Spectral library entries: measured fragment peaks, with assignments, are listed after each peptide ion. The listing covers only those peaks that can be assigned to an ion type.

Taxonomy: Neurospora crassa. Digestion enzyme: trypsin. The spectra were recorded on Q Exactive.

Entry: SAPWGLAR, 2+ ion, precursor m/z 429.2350
<peaks>
#1 112.09:8 imm(R-NH3)
#2 131.08:46 a2+
#3 143.12:7 int GL-CO
#4 158.09:9 y1-NH3+
#5 159.08:12 b2+
#6 159.09:24 imm(W)
#7 171.11:10 int GL
#8 175.12:53 y1+
#9 229.13:10 y2-NH3+
#10 256.14:37 int PW-CO
#11 284.14:17 int PW
#12 341.16:7 int PWG
#13 350.20:21 y6++
#14 359.24:8 y3+
#15 416.26:94 y4+
#16 585.32:7 y5-NH3+
#17 602.34:100 y5+
#18 699.40:29 y6+
</peaks>
ID confidence: 99%

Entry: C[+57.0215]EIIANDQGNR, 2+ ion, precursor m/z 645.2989
<peaks>
#1 101.07:13 imm(Q)
#2 133.04:16 a1+
#3 175.12:36 y1+
#4 262.09:40 a2+
#5 290.08:100 b2+
#6 403.17:32 b3+
#7 474.24:36 y4+
#8 703.31:14 y6+
#9 774.35:43 y7+
#10 887.43:42 y8+
#11 1000.52:20 y9+
</peaks>
ID confidence: 99%